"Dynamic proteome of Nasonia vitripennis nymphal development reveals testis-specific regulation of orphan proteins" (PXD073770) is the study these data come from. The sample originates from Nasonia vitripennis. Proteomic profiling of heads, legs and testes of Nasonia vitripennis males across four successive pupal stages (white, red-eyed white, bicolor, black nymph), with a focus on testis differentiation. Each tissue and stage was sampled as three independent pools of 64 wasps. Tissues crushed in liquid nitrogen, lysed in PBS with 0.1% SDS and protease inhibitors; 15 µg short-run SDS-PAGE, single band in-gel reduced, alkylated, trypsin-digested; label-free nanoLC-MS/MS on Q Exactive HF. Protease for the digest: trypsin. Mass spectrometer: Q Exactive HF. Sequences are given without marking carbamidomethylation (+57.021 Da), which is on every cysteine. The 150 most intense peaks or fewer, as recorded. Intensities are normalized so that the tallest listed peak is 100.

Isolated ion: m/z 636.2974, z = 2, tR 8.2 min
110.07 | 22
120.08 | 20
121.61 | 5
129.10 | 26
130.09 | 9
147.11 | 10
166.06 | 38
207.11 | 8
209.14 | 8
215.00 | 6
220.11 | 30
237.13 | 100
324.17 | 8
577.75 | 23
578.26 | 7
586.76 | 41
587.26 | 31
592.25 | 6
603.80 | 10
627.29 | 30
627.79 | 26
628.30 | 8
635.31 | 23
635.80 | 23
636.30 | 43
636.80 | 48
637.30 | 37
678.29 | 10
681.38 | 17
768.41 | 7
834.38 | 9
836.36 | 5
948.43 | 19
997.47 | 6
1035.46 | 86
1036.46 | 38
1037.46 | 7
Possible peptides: {"VHSNGVSDEAEK": "99%"}
Modifications: none
Molecular formula: C51H82N16O22
Error: +1.0 ppm
Explained intensity: 60%
Cleavages seen: 6 of 11
From protein: Enolase-phosphatase E1 (A0A7M7Q3N3)
Protein's organism: Nasonia vitripennis
Measured neutral mass: 1270.580 Da
Order taken from the database: G5-V6, S7-E11
Marked peaks:
b2 237.13
y10 1035.46
y11++ 586.76
y10 M+1 1036.46
y11++ M+1 587.26
prec-H2O++ 627.29
y1-H2O 129.10
prec-H2O++ M+1 627.79
y11-H2O++ 577.75
immonium H 110.07
y9 948.43
y6 678.29
y1 147.11
y8 834.38
y1-NH3 130.09
a2 209.14
b3 324.17
y10 M+2 1037.46
y11-H2O++ M+1 578.26